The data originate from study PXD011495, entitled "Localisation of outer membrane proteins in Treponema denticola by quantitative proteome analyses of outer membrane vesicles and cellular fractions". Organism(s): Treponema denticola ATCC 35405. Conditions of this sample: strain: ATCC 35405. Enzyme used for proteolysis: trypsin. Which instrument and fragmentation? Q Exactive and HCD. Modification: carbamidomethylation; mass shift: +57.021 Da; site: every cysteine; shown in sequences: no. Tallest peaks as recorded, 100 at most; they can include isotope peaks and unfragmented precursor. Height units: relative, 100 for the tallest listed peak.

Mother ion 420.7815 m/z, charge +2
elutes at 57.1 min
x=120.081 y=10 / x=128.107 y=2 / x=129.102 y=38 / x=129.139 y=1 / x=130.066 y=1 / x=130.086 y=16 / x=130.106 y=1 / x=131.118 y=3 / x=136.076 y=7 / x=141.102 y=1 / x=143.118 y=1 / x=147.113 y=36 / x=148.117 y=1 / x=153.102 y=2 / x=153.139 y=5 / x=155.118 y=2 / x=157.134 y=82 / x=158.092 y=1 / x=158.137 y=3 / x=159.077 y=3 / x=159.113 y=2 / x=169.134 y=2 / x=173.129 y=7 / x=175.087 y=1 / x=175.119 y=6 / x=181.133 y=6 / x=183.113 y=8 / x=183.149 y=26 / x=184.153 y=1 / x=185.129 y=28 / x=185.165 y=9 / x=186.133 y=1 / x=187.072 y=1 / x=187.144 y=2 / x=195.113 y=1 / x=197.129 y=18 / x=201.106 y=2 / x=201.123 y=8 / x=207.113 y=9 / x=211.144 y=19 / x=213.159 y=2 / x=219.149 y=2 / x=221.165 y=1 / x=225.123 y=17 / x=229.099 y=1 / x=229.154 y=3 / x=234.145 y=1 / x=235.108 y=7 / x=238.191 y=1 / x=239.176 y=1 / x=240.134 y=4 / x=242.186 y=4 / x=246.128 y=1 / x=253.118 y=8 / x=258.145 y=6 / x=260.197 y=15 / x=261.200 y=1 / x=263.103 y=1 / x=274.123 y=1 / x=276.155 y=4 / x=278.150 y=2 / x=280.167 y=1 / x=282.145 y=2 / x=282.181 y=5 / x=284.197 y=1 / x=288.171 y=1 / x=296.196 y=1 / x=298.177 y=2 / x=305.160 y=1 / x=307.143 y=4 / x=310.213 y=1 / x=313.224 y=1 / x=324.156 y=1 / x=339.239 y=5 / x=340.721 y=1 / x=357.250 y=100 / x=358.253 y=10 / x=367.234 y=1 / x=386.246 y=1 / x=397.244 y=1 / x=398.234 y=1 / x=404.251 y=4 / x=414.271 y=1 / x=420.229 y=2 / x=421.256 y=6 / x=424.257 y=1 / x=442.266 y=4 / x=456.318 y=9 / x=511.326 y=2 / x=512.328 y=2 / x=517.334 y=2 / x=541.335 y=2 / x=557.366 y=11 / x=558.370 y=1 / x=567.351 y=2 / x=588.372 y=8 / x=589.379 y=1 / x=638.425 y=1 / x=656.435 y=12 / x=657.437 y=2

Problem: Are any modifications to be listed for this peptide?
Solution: No, nothing to report.

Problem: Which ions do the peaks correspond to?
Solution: 357.250 [y3], 157.134 [a2], 129.102 [y1-H2O], 147.113 [y1], 185.129 [b2], 183.149 [int. PL-CO], 211.144 [int. PL], 197.129 [int. VP], 130.086 [y1-NH3], 260.197 [y2], 656.435 [y6], 557.366 [y5], 358.253 [y3 isotope], 185.165 [int. LV-CO], 456.318 [y4], 201.123 [int. VT], 183.113 [int. VT-H2O], 173.129 [int. VT-CO], 339.239 [y3-H2O], 242.186 [y2-H2O], 158.137 [a2 isotope], 169.134 [int. VP-CO], 657.437 [y6 isotope], 298.177 [int. TVP], 213.159 [int. LV], 148.117 [y1 isotope], 310.213 [int. VPL], 638.425 [y6-H2O], 397.244 [int. VTVP], 558.370 [y5 isotope], 367.234 [b4-H2O], 261.200 [y2 isotope], 186.133 [b2 isotope], 184.153 [int. PL-CO isotope], 280.167 [int. TVP-H2O], 284.197 [b3]

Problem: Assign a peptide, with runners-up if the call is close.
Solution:
- ALVTVPLK	99%

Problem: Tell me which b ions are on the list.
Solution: b2 and b3.

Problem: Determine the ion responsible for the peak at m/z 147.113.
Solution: m/z 147.113 is identified as y1, representing the last residue (K), charge 1+.

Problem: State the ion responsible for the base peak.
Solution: mz=357.250; ion=y3; description=the last 3 residues (PLK), charge 1+

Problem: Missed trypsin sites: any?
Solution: Missed cleavages: none.